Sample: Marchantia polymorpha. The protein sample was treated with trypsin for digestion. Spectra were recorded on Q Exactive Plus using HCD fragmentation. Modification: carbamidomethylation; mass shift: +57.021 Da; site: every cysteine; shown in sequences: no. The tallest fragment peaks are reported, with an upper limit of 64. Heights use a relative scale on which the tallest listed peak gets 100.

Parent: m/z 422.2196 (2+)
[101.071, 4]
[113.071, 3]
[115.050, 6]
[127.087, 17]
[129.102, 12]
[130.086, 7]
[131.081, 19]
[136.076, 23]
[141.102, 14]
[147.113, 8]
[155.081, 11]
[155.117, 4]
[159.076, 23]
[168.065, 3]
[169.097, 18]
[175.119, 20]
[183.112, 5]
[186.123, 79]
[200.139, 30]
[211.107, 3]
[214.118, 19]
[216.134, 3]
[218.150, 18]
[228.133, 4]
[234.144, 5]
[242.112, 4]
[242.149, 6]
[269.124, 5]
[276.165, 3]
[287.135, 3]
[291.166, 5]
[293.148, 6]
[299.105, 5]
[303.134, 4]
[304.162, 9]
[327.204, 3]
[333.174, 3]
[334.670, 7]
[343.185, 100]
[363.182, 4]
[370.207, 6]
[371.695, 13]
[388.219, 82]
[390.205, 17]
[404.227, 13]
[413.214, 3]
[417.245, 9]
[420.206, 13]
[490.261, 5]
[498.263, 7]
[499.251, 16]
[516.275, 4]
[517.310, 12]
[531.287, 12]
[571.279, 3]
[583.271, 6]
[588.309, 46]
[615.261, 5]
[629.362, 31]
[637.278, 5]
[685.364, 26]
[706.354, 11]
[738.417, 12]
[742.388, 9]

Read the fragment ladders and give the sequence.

Precursor record: m/z 422.2196 | charge 2+ | neutral mass 842.425 Da.

Starting from water plus a proton (19.018), the y series reads from the C-terminus:
y1 175.119: +156.101 = R
y2 304.162: +129.043 = E
y3 417.245: +113.083 = L/I
y4 531.287: +114.042 = N
y5 588.309: +57.022 = G
y6 685.364: +97.055 = P
y7 742.388: +57.024 = G
Last y ion to MH+: 101.04 = T

Record: peptide TGPGNLER, matched; mass 842.425 Da, calculated. These steps cannot tell L from I.

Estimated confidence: high, 99%
Fragment ions: y1+ = 175.12, y2+ = 304.16, y3+ = 417.25, y4+ = 531.29, y5+ = 588.31, y6+ = 685.36, y6++ = 343.19, y7+ = 742.39, y7++ = 371.70, b2+ = 159.08, y2-NH3+ = 287.14, y5-NH3+ = 571.28, y6-NH3++ = 334.67, y7-NH3++ = 363.18, a2+ = 131.08, a3+ = 228.13, precursor-H2O++ = 413.21, int PGN = 269.12